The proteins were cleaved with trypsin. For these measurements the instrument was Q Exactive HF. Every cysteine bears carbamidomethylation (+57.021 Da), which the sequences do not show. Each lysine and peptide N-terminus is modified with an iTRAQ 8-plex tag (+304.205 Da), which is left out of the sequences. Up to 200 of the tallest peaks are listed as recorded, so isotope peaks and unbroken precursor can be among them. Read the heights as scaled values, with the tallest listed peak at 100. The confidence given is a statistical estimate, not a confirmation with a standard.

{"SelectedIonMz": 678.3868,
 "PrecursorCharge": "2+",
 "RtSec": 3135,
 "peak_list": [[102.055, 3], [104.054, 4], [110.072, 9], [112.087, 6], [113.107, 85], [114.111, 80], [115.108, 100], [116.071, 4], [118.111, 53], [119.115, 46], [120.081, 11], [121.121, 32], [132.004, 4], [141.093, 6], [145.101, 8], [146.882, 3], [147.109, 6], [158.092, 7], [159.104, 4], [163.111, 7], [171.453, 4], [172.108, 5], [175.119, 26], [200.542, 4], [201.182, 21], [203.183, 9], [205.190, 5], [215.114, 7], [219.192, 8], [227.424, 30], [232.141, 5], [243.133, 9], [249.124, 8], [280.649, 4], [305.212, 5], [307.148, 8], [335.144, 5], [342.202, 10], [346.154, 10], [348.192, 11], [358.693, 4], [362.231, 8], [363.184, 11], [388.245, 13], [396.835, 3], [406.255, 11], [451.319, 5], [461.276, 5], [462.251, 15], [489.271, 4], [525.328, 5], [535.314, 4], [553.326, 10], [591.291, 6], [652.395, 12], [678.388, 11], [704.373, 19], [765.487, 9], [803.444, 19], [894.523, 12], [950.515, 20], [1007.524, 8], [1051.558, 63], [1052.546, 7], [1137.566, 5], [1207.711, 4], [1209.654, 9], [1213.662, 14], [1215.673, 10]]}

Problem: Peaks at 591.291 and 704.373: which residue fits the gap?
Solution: Difference 113.082, in line with leucine or isoleucine (L/I) (residue mass 113.084).

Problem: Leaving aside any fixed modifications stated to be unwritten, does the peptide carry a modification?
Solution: Negative.

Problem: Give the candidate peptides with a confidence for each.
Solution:
1. TFVLEVMGR	confident, 99%

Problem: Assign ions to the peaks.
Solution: 115.11 reporter ion, 113.11 reporter ion, 114.11 reporter ion, 118.11 reporter ion, 119.12 reporter ion, 121.12 reporter ion, 175.12 y1, 950.52 y8, 704.37 y6, 803.44 y7, 462.25 y4, 652.40 b3, 894.52 b5, 406.26 b1, 363.18 y3, 678.39 prec++, 346.15 y3-NH3, 342.20 int(VLE), 553.33 b2, 765.49 b4, 215.11 y2-NH3, 158.09 y1-NH3, 112.09 Imm-R-NH3, 591.29 y5, 305.21 intact tag, 232.14 y2, 525.33 a2, 535.31 b2-H2O, 104.05 Imm-M, 489.27 int(FVLE), 102.06 Imm-E

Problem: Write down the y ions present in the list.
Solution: y1, y2, y3, y4, y5, y6, y7 and y8.

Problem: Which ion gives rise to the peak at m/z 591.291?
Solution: That peak, m/z 591.291, is y5: the last 5 residues (EVMGR), charge 1+.